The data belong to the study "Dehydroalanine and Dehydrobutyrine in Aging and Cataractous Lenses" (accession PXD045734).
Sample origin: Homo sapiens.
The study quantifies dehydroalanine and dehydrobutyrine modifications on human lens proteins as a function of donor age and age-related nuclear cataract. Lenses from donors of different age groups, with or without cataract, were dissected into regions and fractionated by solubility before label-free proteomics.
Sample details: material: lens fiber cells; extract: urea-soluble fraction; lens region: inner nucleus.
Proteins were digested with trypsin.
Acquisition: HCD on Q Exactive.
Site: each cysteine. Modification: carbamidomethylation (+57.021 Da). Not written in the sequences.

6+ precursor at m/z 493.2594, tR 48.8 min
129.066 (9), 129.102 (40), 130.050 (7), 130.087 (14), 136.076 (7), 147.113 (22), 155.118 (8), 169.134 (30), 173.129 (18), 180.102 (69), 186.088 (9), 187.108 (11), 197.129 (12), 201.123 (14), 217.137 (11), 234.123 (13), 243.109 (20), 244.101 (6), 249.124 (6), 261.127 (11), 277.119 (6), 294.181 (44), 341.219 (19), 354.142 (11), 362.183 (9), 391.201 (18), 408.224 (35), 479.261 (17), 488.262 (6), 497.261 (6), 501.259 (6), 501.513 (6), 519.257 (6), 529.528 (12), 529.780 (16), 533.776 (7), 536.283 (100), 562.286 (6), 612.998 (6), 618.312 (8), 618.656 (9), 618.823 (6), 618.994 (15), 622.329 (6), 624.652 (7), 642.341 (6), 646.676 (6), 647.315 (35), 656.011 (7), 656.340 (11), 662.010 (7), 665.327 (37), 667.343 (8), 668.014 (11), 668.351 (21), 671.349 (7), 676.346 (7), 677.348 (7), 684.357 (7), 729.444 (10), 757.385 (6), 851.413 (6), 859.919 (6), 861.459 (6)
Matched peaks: 147.113 [y(1)], 294.181 [y(2)], 408.224 [y(3)], 479.261 [y(4)], 536.283 [y(5)], 665.327 [y(6)], 261.127 [b(2)], 861.459 [b(7)], 618.312 [b(10)(2+)], 129.102 [y(1)-H2O], 130.087 [y(1)-NH3], 391.201 [y(3)-NH3], 519.257 [y(5)-NH3], 647.315 [y(6)-H2O], 197.129 [b(2)-CH4SO], 243.109 [int. GAN], 488.262 [int. SFRP], 656.340 [int. PIKMDA]
Candidate sequences:
1. LM(ox)SFRPIKMDAQEHKISLFEGANFK selected as M+1 | 0.85
Modified residues: oxidation on M2; Chemical formula: C133H209N35O37S2; Monoisotopic mass: 2952.4990 Da; Bonds covered: 9 of 24; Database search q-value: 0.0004; Taxon: Homo sapiens; Order taken from the database: L1-M2, S3-I7, K8-D10, A11-F19